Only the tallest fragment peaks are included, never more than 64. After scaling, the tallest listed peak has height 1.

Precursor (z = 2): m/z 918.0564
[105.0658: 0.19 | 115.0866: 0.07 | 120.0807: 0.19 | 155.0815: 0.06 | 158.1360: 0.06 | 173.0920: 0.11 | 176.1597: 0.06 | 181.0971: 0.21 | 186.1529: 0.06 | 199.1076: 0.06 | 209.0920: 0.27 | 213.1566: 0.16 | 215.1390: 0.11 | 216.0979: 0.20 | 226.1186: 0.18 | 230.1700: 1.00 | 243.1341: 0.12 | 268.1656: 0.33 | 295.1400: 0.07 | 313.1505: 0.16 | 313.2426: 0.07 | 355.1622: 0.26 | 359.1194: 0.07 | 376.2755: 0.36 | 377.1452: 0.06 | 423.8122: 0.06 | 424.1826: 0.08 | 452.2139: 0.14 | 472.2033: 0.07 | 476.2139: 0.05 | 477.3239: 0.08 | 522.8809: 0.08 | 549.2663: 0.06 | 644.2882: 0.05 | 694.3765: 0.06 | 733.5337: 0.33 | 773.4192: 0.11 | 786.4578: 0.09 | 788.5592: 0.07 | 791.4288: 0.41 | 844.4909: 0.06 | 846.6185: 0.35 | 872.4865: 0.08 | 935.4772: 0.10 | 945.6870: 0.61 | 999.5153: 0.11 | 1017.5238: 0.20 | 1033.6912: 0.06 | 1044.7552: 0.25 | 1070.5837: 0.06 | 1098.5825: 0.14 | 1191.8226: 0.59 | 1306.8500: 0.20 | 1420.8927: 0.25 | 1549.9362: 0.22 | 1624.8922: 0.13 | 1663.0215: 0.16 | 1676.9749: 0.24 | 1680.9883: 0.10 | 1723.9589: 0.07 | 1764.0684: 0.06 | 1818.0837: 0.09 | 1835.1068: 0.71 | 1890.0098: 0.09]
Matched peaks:
tag ion 230.17
prec 1835.11
y4 945.69
y6 1191.82
y1 376.28
y3 846.62
y2 733.53
b3-H2O 268.17
y5 1044.76
y8 1420.89
y9 1549.94
y7 1306.85
imm. F 120.08
y10 1663.02
b2 173.09
END internal 359.12
LEND internal 472.20
y11 1764.07
NDF internal 377.15
b2-H2O 155.08
NDFV internal 476.21
b6 644.29
Candidate peptides:
1. ATLENDFVVLK(tmt)K(tmt) 99%
PTMs: a TMT 6/10/11-plex tag on K11 and a TMT 6/10/11-plex tag on K12
Elemental formula: C79[13C]8H145N17[15N]2O23
Precursor mass error: +0.7 ppm
Share of listed intensity explained: 55%
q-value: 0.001

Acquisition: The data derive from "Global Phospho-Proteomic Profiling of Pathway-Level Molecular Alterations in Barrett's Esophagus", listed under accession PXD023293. The sample was sourced from Homo sapiens. Sample conditions: material: esophageal biopsy; multiplexed: Barrett's esophagus, paired adjacent normal and non-Barrett's control biopsies. Digested with trypsin. Acquisition instrument: Q Exactive HF-X. These are deconvoluted peaks, so an ion of higher charge, the precursor included, can appear at its 1+ m/z.